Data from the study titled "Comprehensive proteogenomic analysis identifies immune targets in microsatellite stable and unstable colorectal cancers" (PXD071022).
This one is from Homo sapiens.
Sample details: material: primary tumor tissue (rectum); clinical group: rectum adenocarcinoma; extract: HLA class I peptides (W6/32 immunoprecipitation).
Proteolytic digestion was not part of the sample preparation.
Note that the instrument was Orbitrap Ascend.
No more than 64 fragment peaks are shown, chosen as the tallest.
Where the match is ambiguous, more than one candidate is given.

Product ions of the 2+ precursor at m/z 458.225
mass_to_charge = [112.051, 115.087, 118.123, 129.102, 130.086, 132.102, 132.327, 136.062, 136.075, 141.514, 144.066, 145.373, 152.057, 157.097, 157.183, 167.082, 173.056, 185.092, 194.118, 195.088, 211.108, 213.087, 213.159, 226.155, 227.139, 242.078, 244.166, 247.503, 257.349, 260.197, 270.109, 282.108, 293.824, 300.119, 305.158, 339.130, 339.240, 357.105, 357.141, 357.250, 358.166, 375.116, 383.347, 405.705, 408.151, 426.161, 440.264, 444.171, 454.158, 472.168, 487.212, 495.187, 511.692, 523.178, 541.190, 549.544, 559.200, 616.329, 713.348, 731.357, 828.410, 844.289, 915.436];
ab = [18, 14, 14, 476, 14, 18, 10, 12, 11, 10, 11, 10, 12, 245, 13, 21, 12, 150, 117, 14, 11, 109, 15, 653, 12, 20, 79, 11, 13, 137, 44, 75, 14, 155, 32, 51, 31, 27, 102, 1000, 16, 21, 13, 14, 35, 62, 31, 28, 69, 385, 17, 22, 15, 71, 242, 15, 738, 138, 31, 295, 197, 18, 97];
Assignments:
132.102	y1
260.197	y2
357.250	y3
616.329	y6
731.357	y7
828.410	y8
185.092	b2
300.119	b3
357.141	b4
444.171	b5
559.200	b6
339.240	y3-H2O
713.348	y7-H2O
405.705	y8-H2O 2+
167.082	b2-H2O
282.108	b3-H2O
339.130	b4-H2O
426.161	b5-H2O
541.190	b6-H2O
157.097	a2
915.436	p
173.056	internal DG
213.087	internal PD
226.155	internal PK
270.109	internal PDG
375.116	internal DGSD
472.168	internal PDGSD
Likeliest peptide: SPDGSDPKL (99%)
Modified residues: none; Molecular formula: C38H62N10O16; Bond coverage: 8 of 8; From protein: WD repeat-containing protein 48 (WDR48, Q8TAF3); Position in protein: 452-460; Precursor neutral mass: 914.435 Da